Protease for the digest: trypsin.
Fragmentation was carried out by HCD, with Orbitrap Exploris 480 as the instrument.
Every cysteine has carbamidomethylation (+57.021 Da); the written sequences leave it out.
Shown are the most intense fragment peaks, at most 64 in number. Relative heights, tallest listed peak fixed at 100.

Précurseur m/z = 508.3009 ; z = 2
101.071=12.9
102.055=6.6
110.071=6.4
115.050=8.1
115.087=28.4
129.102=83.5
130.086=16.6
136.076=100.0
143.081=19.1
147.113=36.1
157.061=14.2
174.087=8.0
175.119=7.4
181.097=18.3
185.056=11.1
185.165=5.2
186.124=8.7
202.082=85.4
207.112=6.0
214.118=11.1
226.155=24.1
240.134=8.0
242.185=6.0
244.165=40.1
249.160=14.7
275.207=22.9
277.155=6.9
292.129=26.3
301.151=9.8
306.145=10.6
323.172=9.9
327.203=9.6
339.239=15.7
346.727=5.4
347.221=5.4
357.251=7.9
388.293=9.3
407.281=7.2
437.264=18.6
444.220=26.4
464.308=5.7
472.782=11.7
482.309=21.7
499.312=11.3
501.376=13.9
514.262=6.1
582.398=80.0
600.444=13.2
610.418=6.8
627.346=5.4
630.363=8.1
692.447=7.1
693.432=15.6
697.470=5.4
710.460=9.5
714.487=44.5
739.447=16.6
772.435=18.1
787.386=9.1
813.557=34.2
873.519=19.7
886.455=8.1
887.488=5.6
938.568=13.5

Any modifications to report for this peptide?
No modification to report.

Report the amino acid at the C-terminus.
Lysine, symbol K.

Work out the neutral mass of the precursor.
1014.587 Da, where the mass equals 2 times (m/z − 1.00728).

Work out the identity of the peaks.
immonium Y: 136.076
y(1)-H2O+: 129.102
y(5)+: 582.398
y(2)+: 244.165
y(1)+: 147.113
a(2)+: 115.087
y(2)-H2O+: 226.155
y(7)+: 873.519
b(2)+: 143.081
y(7)++: 437.264
b(7)+: 772.435
y(1)-NH3+: 130.086
y(3)-H2O+: 339.239
y(6)-NH3+: 693.432
immonium Q: 101.071
y(8)++: 472.782
b(3)+: 306.145
y(6)+: 710.460
y(3)+: 357.251
y(6)-NH3++: 347.221

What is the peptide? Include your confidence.
AAYQPKLPK
Estimated probability: 99%
Apparently also in the isolation window: SNVNVLIKK [z=2] - b(2)+ 202.082, y(2)+ 275.207, b(3)+ 301.151, y(3)+ 388.293, y(4)+ 501.376, b(5)+ 514.262, y(5)+ 600.444, b(6)+ 627.346, y(6)+ 714.487, y(7)+ 813.557